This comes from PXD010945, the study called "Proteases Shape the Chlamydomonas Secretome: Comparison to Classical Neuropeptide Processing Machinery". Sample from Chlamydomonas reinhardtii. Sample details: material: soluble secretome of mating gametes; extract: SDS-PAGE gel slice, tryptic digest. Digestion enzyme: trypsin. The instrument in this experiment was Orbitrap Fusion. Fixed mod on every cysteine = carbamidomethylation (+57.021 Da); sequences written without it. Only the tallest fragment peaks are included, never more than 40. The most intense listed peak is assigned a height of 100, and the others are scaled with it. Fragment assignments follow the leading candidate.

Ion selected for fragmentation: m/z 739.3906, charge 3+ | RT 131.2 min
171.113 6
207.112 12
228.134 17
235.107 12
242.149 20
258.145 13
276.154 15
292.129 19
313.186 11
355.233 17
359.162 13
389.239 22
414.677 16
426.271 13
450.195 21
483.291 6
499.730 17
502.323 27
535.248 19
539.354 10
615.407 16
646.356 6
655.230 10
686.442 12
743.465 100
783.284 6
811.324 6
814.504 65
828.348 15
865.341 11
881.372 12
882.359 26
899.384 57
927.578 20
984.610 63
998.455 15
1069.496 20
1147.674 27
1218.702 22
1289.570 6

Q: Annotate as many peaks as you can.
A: 276.154 = y2+, 389.239 = y3+, 502.323 = y4+, 615.407 = y5+, 686.442 = y6+, 743.465 = y7+, 814.504 = y8+, 927.578 = y9+, 984.610 = y10+, 1147.674 = y11+, 1218.702 = y12+, 228.134 = b2+, 828.348 = b7+, 899.384 = b8+, 998.455 = b9+, 1069.496 = b10+, 1289.570 = b12+, 258.145 = y2-H2O+, 811.324 = b7-NH3+, 881.372 = b8-H2O+, 882.359 = b8-NH3+, 171.113 = internal-AV, 207.112 = internal-AY-CO, 235.107 = internal-AY, 242.149 = internal-AVA, 292.129 = internal-AYG, 313.186 = internal-LAGA, 355.233 = internal-GALL

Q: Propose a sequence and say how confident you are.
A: {"VQQDNDQAVAYGLAGALLLEK": "near certain, 99%"}

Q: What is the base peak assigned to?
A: At m/z 743.465 the ion is y7+, which denotes the last 7 residues (GALLLEK), charge 1+.